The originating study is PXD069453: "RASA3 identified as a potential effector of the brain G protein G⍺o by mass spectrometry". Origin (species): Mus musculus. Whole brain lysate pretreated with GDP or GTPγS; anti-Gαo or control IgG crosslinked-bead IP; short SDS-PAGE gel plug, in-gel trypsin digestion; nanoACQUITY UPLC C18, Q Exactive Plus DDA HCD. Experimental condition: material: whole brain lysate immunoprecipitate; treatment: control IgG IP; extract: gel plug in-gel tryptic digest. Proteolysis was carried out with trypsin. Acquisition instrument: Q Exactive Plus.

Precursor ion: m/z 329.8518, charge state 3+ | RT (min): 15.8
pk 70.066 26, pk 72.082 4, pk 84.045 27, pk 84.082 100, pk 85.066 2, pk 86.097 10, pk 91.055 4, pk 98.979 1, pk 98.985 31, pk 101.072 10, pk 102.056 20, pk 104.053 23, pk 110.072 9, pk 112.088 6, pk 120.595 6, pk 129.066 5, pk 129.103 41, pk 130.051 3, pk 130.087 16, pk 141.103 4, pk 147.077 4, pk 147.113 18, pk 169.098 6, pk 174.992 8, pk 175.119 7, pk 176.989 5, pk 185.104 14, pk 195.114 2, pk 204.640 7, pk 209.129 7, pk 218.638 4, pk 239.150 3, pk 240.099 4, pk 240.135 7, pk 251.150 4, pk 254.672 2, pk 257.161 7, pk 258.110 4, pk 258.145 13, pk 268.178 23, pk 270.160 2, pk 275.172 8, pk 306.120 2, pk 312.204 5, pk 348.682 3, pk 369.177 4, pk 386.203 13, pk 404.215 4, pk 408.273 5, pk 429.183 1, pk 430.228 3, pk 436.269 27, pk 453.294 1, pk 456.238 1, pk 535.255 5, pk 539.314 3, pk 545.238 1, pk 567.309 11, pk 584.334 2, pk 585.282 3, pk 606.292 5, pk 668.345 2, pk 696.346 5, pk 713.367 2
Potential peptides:
1. KRPAMEQK (high)
Formula: C41H74N14O12S
Monoisotopic mass: 986.5331 Da
Mass error: +0.4 ppm
Matched intensity: 69%
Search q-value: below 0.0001
Organism: Mus musculus
Stretches of unproven order: R2-P3
What each peak is: [(70.07, "P immonium"), (84.05, "E-H2O immonium"), (84.08, "K-NH3 immonium"), (101.07, "Q immonium"), (102.06, "E immonium"), (104.05, "M immonium"), (112.09, "R-NH3 immonium"), (129.10, "y(1)-H2O"), (130.09, "y(1)-NH3"), (147.11, "y(1)"), (218.64, "b(4)-NH3(2+)"), (257.16, "y(2)-H2O"), (258.15, "y(2)-NH3"), (268.18, "b(2)-NH3"), (275.17, "y(2)"), (348.68, "b(6)-NH3(2+)"), (386.20, "y(3)-H2O"), (404.22, "y(3)"), (429.18, "internal PAME"), (430.23, "y(7)(2+)"), (436.27, "b(4)-NH3"), (453.29, "b(4)"), (456.24, "internal RPAM"), (535.26, "y(4)"), (567.31, "b(5)-NH3"), (584.33, "b(5)"), (606.29, "y(5)"), (696.35, "b(6)-NH3")]